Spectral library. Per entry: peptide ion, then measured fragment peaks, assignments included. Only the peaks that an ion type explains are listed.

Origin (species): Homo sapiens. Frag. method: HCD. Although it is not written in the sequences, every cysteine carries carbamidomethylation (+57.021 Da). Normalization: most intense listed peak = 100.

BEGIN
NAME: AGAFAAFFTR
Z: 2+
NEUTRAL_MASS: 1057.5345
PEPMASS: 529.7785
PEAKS
  (120.082 70) (F immonium)
  (129.067 7) (b2+)
  (175.120 7) (y1+)
  (200.104 34) (b3+)
  (276.168 6) (y2+)
  (319.179 25) (a4+)
  (347.173 23) (b4+)
  (390.216 9) (a5+)
  (418.212 10) (b5+)
  (423.238 8) (y3+)
  (430.232 7) (y7++)
  (570.311 38) (y4+)
  (641.346 88) (y5+)
  (712.384 100) (y6+)
  (859.449 27) (y7+)
END
Match probability: 99%